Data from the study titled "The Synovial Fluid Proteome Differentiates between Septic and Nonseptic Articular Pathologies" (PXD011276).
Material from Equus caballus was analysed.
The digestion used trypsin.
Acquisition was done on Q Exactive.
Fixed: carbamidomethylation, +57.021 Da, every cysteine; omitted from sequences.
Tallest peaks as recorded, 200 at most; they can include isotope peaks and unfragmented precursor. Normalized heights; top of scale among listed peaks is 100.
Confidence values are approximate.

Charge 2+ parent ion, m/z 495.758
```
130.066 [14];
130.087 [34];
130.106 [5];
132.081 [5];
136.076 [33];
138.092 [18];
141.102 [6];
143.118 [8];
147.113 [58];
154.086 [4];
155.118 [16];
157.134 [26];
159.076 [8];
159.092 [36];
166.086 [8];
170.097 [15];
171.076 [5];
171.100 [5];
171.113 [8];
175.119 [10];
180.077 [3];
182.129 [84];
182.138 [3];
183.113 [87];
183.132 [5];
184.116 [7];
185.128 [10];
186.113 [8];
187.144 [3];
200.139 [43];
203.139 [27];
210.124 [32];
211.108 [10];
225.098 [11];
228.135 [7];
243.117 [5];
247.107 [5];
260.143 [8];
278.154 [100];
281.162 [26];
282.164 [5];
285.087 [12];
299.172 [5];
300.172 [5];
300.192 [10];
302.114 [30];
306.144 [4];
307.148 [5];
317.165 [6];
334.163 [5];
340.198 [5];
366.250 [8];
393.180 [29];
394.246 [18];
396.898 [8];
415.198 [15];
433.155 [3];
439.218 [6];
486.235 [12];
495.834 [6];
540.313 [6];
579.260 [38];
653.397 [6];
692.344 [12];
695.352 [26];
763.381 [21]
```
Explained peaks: 147.113 y1 +K, 278.154 y2 +M, 393.180 y3 +D, 579.260 y4 +W, 692.344 y5 +L, 763.381 y6 +A, 228.135 b2 +QV, 299.172 b3 +A, 130.087 y1-NH3, 260.143 y2-H2O, 210.124 b2-H2O, 211.108 b2-NH3, 281.162 b3-H2O, 394.246 b4-H2O, 695.352 b6-H2O, 200.139 a2, 143.118 VA-CO internal, 157.134 AL-CO internal, 171.113 VA internal, 185.128 AL internal, 300.172 LW internal, 302.114 WD internal, 415.198 LWD internal, 433.155 WDM internal, 486.235 ALWD internal, 159.092 W immonium, 282.164 b3-H2O iso1
Putative peptide: QVALWDMK
Confidence: very high, 99%
Competing matches: -
Mods: none
Formula: C45H71N11O12S
Theoretical neutral mass: 989.5004 Da
Protein match: Coronin (CORO1A, A0A9L0R8Q7)
Residues: 246-253
Neutral mass: 989.501 Da